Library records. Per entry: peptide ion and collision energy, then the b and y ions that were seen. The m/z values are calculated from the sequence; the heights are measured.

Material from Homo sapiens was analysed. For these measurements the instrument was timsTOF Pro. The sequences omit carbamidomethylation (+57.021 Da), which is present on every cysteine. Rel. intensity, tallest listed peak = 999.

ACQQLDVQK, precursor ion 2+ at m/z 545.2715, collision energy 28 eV
[232.075, 642] b2,[275.171, 387] y2,[360.134, 401] b3,[374.240, 547] y3,[488.192, 919] b4,
[489.267, 999] y4,[601.276, 613] b5,[602.351, 467] y5,[716.303, 977] b6,[730.409, 438] y6,
[815.372, 598] b7,[858.468, 460] y7

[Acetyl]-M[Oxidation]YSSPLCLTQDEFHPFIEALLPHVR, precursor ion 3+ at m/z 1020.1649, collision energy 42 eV
[311.195, 67] y5++,[353.117, 999] b2,[411.246, 630] y3,[440.149, 858] b3,[508.299, 999] y4,
[527.181, 570] b4,[646.380, 422] y11++,[734.467, 456] y6,[805.504, 409] y7,[910.478, 879] y15++,
[934.547, 248] y8,[974.507, 630] y16++,[1025.031, 798] y17++,[1081.573, 523] y18++,[1111.480, 67] b9,
[1161.589, 670] y19++,[1266.657, 416] y21++,[1291.752, 141] y11,[1310.173, 583] y22++,[1353.689, 382] y23++,
[1435.221, 362] y24++

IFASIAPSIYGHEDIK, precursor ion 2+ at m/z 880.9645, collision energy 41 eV
[260.197, 554] y2,[261.160, 336] b2,[332.197, 257] b3,[375.224, 170] y3,[419.229, 999] b4,
[504.266, 441] y4,[532.313, 384] b5,[603.350, 170] b6,[641.325, 227] y5,[698.347, 602] y6,
[861.410, 375] y7,[1061.526, 175] y9,[1158.579, 336] y10,[1229.616, 244] y11,[1342.700, 87] y12

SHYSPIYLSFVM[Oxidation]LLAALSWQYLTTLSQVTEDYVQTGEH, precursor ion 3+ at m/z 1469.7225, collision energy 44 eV
[342.141, 489] y3,[388.162, 926] b3,[443.188, 999] y4,[475.194, 809] b4,[571.247, 598] y5,
[670.315, 700] y6,[833.379, 335] y7,[948.406, 678] y8,[961.478, 175] b8,[1005.524, 663] b18++,
[1042.495, 700] y18++,[1077.448, 387] y9,[1162.593, 678] b20++,[1178.496, 430] y10,[1277.564, 438] y11,
[1492.655, 146] y13

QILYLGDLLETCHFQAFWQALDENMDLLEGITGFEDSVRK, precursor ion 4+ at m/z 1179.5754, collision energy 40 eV
[242.150, 685] b2,[355.234, 679] b3,[489.314, 514] y4,[518.297, 405] b4,[631.381, 360] b5,
[669.338, 691] y12++,[733.384, 405] y6,[782.422, 999] y14++,[905.456, 725] y16++,[916.456, 251] b15++,
[916.514, 337] b8,[937.474, 274] y8,[1026.999, 508] y18++,[1029.598, 228] b9,[1038.521, 274] y9,
[1084.512, 468] y19++,[1118.548, 457] b18++,[1141.054, 303] y20++,[1176.573, 497] y21++,[1208.627, 537] y11,
[1240.602, 303] y22++,[1333.642, 445] y23++

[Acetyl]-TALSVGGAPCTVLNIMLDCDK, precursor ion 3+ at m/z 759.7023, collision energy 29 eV
[415.219, 580] b4,[628.330, 438] b7,[661.328, 419] y11++,[781.322, 999] y6,[894.406, 438] y7

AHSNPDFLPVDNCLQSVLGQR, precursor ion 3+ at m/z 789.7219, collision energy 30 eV
[303.178, 721] y2,[330.195, 117] y6++,[360.199, 530] y3,[385.167, 647] b7++,[394.225, 666] y7++,
[441.709, 734] b8++,[473.283, 438] y4,[507.231, 222] b5,[539.769, 703] b10++,[572.352, 851] y5,
[587.803, 462] y10++,[597.283, 592] b11++,[622.258, 703] b6,[645.317, 561] y11++,[659.383, 413] y6,
[734.320, 339] b13++,[743.378, 617] y13++,[769.326, 586] b7,[787.442, 450] y7,[790.862, 697] b14++,
[799.920, 666] y14++,[854.891, 469] b15++,[882.410, 999] b8,[898.407, 697] b16++,[900.526, 450] y8,
[947.941, 956] b17++,[1004.483, 265] b18++,[1060.557, 265] y9,[1078.532, 512] b10,[1193.559, 376] b11,
[1289.627, 62] y11

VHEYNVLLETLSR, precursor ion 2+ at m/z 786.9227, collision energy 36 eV
[237.135, 794] b2,[366.177, 999] b3,[476.283, 509] y4,[529.241, 681] b4,[605.325, 470] y5,
[643.283, 496] b5,[718.409, 357] y6,[742.352, 754] b6,[831.493, 205] y7,[930.562, 549] y8,
[1044.605, 430] y9,[1207.668, 291] y10,[1336.711, 721] y11

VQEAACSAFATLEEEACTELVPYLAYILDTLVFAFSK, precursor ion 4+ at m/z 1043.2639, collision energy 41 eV
[228.134, 858] b2,[381.213, 723] y3,[452.250, 738] y4,[499.251, 209] b5,[599.319, 336] y5,
[659.282, 171] b6,[698.387, 649] y6,[746.314, 164] b7,[817.351, 336] b8,[912.519, 679] y8,
[931.011, 723] y16++,[964.419, 477] b9,[980.545, 507] y17++,[1027.546, 477] y9,[1035.456, 649] b10,
[1136.504, 179] b11,[1140.630, 999] y10,[1249.588, 268] b12,[1253.714, 470] y11

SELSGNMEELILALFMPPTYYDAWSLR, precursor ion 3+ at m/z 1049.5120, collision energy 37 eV
[474.219, 618] b5,[537.256, 212] y8++,[684.833, 999] y11++,[747.378, 305] y6,[750.353, 93] y12++,
[910.442, 122] y7,[972.490, 381] y16++,[1203.556, 234] b11,[1271.605, 259] y10,[1316.640, 356] b12,
[1368.658, 140] y11